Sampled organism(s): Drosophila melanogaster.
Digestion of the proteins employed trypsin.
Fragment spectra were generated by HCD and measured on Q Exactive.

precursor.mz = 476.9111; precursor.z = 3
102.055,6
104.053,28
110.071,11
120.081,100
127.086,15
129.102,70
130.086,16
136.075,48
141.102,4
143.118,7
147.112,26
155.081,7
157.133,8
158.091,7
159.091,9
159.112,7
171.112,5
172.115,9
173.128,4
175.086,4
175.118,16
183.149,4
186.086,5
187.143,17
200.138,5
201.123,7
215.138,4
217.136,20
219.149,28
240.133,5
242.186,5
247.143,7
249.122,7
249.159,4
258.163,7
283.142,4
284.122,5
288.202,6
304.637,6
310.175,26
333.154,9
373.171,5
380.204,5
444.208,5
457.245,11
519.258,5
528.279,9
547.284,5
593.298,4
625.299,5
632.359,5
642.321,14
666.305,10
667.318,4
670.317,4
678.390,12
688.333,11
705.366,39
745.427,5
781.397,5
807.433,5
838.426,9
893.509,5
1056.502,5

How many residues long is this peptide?
12 residues long.

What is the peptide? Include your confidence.
MLKEEGVNAFYK (confident, 99%)

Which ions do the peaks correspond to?
120.08 → Imm-F
129.10 → y1-18
136.08 → Imm-Y
104.05 → Imm-M
310.18 → y2
147.11 → y1
217.14 → a2
130.09 → y1-17
642.32 → y5
688.33 → b6
457.25 → y3
528.28 → y4
333.15 → internal-NAF
158.09 → internal-NA-28
102.06 → Imm-E
1056.50 → y9
444.21 → internal-KEEG
186.09 → internal-NA
242.19 → internal-LK
781.40 → y7-17
625.30 → y5-17
670.32 → b6-18

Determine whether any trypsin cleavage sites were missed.
1, after K3.

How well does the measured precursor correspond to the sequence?
Expected m/z 476.9112; deviation -0.3 ppm.

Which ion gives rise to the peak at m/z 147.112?
That peak, m/z 147.112, is y1: the last residue (K), charge 1+.